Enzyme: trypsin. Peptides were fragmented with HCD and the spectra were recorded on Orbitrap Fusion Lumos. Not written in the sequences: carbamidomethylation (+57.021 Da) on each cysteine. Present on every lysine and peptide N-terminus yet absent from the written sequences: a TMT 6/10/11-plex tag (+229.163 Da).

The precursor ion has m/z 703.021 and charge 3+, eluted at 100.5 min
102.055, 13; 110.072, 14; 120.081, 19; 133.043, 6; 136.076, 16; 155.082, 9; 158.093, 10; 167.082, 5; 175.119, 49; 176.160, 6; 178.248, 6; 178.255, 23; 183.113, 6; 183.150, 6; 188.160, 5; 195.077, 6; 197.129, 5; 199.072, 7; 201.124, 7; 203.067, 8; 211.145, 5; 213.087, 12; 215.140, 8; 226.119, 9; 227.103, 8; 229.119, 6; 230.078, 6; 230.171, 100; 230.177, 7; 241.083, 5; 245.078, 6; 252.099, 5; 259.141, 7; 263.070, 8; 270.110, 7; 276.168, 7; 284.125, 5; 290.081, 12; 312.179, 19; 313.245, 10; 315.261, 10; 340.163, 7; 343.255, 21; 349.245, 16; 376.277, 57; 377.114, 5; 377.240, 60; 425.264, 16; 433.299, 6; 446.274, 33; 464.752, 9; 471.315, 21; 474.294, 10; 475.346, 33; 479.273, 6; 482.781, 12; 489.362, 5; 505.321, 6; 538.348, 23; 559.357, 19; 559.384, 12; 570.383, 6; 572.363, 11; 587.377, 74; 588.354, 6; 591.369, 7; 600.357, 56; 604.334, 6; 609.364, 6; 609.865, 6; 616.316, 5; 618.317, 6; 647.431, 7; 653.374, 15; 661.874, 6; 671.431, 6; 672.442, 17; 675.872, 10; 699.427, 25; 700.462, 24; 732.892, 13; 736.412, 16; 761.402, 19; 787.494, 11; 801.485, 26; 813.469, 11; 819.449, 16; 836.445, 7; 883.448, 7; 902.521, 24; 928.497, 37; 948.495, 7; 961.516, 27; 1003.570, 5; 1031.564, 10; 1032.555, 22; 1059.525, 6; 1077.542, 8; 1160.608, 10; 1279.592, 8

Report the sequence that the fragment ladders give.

Since the precursor at m/z 703.021 has charge 3+, its neutral mass is 2106.041 Da.

y ladder as read from the C-terminus, with water plus a proton (19.018) as the base:
y1 175.119: +156.101 = R
y2 312.179: +137.060 = H
y3 425.264: +113.085 = L/I
y4 538.348: +113.084 = L/I
y5 653.374: +115.026 = D
Remaining mass between the last y ion and MH+: 1453.67 = residues left unassigned

The b series goes from the N-terminus, and its starting value is a proton (1.007):
b1 377.240: +376.233 = F with the terminal +229.16
b2 474.294: +97.054 = P
b3 587.377: +113.083 = L/I
b4 700.462: +113.085 = L/I
b5 787.494: +87.032 = S
b6 902.521: +115.027 = D
b7 1031.564: +129.043 = E
b8 1160.608: +129.044 = E

Across the two ladders, b 1160.608 to the complement of y 653.374: 294.07 = maybe M(+15.99) + M(+15.99)

Putting the steps together: FPLLSDEE<gap 294.07>DLLHR. This is not a full sequence. L stands for leucine or isoleucine, which have the same mass.

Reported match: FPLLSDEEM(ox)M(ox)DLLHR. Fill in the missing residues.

M(ox)M(ox) accounts for the 294.07 gap (calc. 294.071).
Peptide mass: 2106.033 Da (calculated).

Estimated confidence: confident, 99%
Assignments: intact tag at 230.171, b3 at 587.377, b1 at 377.240, y1 at 175.119, b6 at 902.521, b4 at 700.462, y4 at 538.348, Imm-F at 120.081, y2 at 312.179, a1 at 349.245, y6-64 at 736.412, y3 at 425.264, y5 at 653.374, Imm-H at 110.072, Imm-E at 102.055, a3 at 559.384, b5 at 787.494, y1-17 at 158.093, b2 at 474.294, b8 at 1160.608, b7 at 1031.564, y7-64 at 883.448, a7 at 1003.570